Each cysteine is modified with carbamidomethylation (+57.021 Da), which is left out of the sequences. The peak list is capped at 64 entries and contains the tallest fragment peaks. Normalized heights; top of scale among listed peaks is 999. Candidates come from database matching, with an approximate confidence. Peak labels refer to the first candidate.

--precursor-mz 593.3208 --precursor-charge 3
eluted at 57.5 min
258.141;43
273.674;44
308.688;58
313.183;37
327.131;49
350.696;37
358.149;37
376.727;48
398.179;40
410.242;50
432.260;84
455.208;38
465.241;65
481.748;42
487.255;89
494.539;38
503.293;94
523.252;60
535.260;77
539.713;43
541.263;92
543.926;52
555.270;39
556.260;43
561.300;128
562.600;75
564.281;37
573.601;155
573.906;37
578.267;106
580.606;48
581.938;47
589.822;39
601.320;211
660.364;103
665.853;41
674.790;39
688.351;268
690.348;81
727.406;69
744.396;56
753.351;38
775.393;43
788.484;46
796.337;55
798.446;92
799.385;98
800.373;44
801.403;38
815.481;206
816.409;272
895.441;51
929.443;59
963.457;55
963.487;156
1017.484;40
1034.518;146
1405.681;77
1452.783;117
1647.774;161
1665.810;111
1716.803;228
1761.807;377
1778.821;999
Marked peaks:
m/z 601.320: y5
m/z 688.351: y6
m/z 816.409: y7
m/z 963.487: y8
m/z 1034.518: y9
m/z 503.293: b4
m/z 815.481: b7
m/z 258.141: y2-18
m/z 799.385: y7-17
m/z 1017.484: y9-17
m/z 1405.681: y12-17
m/z 727.406: b6-17
m/z 798.446: b7-17
Sequences that fit:
1) VKQFLQAFQSPEVEK [fairly confident, 90%]
Modifications: none; Calculated mass: 1776.9410 Da; Precursor mass error: -0.3 ppm; Matched intensity: 28%; From protein: Lipoprotein (SAMN05444388_11834, A0A1M5VLB3); Measured neutral mass: 1776.941 Da; Order not fixed by the main ion series: V1-F4, L5-Q6, P11-K15

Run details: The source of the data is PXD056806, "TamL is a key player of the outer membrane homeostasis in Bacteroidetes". The sample was sourced from Flavobacterium johnsoniae. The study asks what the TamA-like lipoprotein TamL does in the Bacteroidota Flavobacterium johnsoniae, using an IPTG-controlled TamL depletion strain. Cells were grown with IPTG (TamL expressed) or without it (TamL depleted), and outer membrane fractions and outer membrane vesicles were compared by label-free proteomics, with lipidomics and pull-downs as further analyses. The sample: medium: CYE medium. Enzyme: trypsin. Mass spectrometer: timsTOF Pro.